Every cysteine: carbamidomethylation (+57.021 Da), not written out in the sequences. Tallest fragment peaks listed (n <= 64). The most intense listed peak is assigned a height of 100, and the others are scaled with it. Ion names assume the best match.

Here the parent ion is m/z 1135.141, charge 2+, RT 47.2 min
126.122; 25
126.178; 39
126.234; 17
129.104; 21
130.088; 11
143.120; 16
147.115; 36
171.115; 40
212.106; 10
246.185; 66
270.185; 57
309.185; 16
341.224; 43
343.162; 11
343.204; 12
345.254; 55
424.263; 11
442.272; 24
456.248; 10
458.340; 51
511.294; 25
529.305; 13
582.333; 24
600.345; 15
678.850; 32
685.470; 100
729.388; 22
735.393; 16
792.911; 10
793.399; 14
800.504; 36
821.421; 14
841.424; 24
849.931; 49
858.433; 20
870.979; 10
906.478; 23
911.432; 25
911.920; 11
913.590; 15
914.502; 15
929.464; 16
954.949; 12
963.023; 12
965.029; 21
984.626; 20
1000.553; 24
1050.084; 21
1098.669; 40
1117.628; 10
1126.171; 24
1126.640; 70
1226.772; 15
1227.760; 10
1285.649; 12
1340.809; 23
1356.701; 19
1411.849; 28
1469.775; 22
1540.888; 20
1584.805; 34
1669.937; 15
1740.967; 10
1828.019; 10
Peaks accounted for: 685.470 y7+; 246.185 y2+; 270.185 b3+; 345.254 y3+; 458.340 y4+; 849.931 b18++; 341.224 b4+; 171.115 b2+; 1098.669 y11+; 800.504 y8+; 147.115 y1+; 1584.805 b16+; 678.850 b14++; 1411.849 y14+; 511.294 b6-H2O+; 442.272 b5+; 1000.553 y20++; 841.424 b18-NH3++; 582.333 b7-H2O+; 906.478 b19++; 1340.809 y13+; 729.388 b8+; 1469.775 b15+; 965.029 y19++; 1050.084 y21++; 129.104 y1-H2O+; 858.433 b9+; 1540.888 y15+; 984.626 y10+; 1356.701 b14+; 735.393 b15++; 143.120 a2+; 929.464 b10+; 1226.772 y12+; 913.590 y9+; 600.345 b7+; 914.502 y18++; 1669.937 y16+; 821.421 b17++; 529.305 b6+; 1285.649 b13+; 963.023 b20++; 130.088 y1-NH3+; 424.263 b5-H2O+; 1828.019 y18+; 1740.967 y17+; 792.911 b16++
Proposed sequence: AVVATSAEEANKNAIDGGILVVK 99%
PTMs: none
Intensity explained: 79%
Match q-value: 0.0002
Precursor neutral mass: 2268.267 Da
Residues the ladder does not order: A1-V2

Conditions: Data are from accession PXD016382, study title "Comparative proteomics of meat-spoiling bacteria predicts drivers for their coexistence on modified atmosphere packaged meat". Recorded for this sample: material: bacterial cells; medium: meat simulation medium; time: exponential growth phase. Protease: trypsin. Instrument = Q Exactive HF-X; fragmentation = HCD.